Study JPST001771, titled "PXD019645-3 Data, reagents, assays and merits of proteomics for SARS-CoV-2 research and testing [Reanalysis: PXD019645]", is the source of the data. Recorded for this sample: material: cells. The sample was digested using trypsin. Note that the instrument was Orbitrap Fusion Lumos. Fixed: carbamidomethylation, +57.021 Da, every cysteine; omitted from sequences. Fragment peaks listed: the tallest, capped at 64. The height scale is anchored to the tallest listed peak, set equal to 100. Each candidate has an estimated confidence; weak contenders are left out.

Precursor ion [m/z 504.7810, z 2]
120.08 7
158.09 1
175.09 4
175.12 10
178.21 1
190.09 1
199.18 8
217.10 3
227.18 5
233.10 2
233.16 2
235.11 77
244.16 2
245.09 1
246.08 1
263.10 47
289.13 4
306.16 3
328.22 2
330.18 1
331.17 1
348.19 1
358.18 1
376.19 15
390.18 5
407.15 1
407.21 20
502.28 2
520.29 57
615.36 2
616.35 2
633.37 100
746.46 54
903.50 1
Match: DFILLTMR (prob. 70%); else DFLLLTMR (prob. 30%)
The sequence fits with Ile and with Leu.
Peak identities under the best match:
175.12: y1
306.16: y2
407.21: y3
520.29: y4
633.37: y5
746.46: y6
263.10: b2
376.19: b3
158.09: y1-NH3
289.13: y2-NH3
390.18: y3-NH3
502.28: y4-H2O
615.36: y5-H2O
616.35: y5-NH3
245.09: b2-H2O
358.18: b3-H2O
235.11: a2
348.19: a3
199.18: internal-IL-CO
227.18: internal-IL
233.10: internal-TM
328.22: internal-LLT
120.08: immonium F